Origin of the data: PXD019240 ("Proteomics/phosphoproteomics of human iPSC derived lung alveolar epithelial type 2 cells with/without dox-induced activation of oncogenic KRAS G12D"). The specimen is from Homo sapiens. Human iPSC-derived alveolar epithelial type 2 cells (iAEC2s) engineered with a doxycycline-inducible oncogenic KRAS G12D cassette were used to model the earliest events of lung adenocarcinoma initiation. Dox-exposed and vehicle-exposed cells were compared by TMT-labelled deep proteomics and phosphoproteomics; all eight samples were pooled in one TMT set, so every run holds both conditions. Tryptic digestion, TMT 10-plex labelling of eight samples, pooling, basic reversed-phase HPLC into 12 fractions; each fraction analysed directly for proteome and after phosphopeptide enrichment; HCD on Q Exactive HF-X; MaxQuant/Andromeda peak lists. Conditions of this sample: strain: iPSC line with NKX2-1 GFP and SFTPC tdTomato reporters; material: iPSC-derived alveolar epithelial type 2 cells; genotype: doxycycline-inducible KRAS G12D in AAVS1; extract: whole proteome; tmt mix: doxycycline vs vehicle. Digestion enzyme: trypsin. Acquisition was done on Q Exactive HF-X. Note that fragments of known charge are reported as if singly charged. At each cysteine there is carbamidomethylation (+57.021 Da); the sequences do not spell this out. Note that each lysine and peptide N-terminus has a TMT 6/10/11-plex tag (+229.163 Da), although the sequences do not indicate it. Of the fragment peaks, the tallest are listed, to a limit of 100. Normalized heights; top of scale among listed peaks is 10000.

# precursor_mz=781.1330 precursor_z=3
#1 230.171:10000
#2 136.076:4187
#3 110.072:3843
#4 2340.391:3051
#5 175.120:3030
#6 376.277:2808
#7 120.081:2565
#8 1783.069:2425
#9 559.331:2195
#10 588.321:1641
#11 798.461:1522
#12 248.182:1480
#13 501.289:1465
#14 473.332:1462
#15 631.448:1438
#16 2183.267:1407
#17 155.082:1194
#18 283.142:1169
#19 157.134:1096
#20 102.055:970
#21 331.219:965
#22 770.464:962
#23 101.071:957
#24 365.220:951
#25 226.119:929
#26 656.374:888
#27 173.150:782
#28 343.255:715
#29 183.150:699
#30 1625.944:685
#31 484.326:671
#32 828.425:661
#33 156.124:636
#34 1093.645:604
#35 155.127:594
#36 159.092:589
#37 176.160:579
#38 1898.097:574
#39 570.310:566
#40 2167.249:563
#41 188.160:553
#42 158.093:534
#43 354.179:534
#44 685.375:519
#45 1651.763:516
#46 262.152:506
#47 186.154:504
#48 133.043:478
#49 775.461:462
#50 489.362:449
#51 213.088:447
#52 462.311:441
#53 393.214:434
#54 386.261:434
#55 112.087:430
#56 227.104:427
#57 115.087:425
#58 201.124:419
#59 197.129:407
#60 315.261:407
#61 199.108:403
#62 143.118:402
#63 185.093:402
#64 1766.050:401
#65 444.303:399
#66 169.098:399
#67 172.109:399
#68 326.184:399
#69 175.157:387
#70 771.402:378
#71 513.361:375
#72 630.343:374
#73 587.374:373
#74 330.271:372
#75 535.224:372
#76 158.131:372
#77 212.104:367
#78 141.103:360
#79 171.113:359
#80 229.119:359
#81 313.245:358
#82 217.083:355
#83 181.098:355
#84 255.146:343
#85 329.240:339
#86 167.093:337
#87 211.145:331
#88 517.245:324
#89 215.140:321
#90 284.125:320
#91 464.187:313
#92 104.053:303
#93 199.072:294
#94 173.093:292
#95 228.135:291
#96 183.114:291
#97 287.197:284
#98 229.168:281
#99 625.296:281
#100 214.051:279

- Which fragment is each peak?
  {"112.087": "imm(R-NH3)", "120.081": "imm(F)", "158.093": "y1-NH3+", "175.120": "y1+", "230.171": "intact tag", "331.219": "b1+", "444.303": "b2+", "559.331": "b3+", "631.448": "y3+", "775.461": "prec-NH3+++", "798.461": "b10++", "1766.050": "y11-NH3+", "1783.069": "y11+", "1898.097": "y12+"}

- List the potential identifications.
  TLN[Deamidated]NKFASFIDKVR
ID confidence: confident, 99%